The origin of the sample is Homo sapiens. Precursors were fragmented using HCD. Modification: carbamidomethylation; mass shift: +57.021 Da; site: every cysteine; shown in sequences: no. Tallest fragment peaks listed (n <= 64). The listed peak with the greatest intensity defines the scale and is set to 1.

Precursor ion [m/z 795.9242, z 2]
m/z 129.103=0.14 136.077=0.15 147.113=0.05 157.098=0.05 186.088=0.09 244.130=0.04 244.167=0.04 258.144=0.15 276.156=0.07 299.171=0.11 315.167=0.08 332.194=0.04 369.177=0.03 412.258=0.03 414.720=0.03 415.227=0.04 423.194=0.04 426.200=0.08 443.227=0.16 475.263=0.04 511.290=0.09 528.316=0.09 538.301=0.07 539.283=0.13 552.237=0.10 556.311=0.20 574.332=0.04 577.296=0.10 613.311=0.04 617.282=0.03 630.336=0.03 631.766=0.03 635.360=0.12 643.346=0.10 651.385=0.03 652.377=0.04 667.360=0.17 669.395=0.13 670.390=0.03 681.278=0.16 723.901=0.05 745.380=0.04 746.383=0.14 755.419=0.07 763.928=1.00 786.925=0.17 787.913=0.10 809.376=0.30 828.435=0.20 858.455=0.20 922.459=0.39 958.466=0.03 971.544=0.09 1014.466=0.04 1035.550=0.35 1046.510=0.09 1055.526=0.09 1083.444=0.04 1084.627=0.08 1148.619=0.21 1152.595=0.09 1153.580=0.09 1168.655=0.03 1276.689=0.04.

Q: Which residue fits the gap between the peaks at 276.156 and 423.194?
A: The gap is 147.038, which matches methionine (M) with oxidation, residue mass 147.035.

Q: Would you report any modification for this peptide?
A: Yes - oxidation on M12.

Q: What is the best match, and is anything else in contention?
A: SGLGQLILKEEM[Oxidation]EK (confidence 99%)

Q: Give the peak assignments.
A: precursor-CH4SO++ = 763.928, y7+ = 922.459, y8+ = 1035.550, y6+ = 809.376, y9+ = 1148.619, b6+ = 556.311, y7-CH4SO+ = 858.455, y11++ = 667.360, precursor-H2O++ = 786.925, b5+ = 443.227, y5+ = 681.278, b3+ = 258.144, y1-H2O+ = 129.103, b7+ = 669.395, b6-NH3+ = 539.283, y11-CH4SO++ = 635.360, internal LGQ = 299.171, y4+ = 552.237, a6+ = 528.316, y8-CH4SO+ = 971.544, internal GQ = 186.088, b5-NH3+ = 426.200, y9-CH4SO+ = 1084.627, b4+ = 315.167, b6-H2O+ = 538.301, y2+ = 276.156, y1+ = 147.113, y12++ = 723.901, y3+ = 423.194, y6-CH4SO+ = 745.380, b7-NH3+ = 652.377, y10+ = 1276.689, y10-NH3++ = 630.336, y5-CH4SO+ = 617.282, internal LGQL = 412.258, b11+ = 1168.655, b7-H2O+ = 651.385